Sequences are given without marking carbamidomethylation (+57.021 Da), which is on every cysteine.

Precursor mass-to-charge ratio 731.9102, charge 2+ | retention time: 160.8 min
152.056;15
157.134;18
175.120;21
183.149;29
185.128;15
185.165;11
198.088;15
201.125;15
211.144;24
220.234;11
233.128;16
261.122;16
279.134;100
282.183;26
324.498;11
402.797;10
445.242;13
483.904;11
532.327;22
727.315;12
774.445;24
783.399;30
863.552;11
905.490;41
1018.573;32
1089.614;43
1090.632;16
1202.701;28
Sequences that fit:
1. YPLALMLEPLFR, probability 0.99
Elemental formula: C71H111N15O16S; Monoisotopic mass: 1461.8054 Da; Precursor error: +0.3 ppm; Matched intensity: 58%; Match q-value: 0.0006; Source protein: Hopanoid biosynthesis associated radical SAM protein (hpnH, Q1LFP1); Protein positions: 26-37; Organism: Cupriavidus metallidurans; Observed mass: 1461.806 Da; Residues the ladder does not order: Y1-P2, L7-E8, P9-F11
Peak labels:
y9: 1089.614
y7: 905.490
y8: 1018.573
internal PL-28: 183.149
y10: 1202.701
internal PLA: 282.183
internal PL: 211.144
y6: 774.445
y4: 532.327
y1: 175.120
internal LA-28: 157.134
a2: 233.128
b2: 261.122
internal LA: 185.128
b4: 445.242

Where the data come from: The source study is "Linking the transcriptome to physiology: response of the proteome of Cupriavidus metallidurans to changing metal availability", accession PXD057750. The sample derives from Cupriavidus metallidurans CH34. Experimental condition: medium: Tris-buffered mineral salt medium with sodium gluconate. Digestion was done with trypsin. The measurements used Orbitrap Exploris 480 as the mass spectrometer and HCD for fragmentation.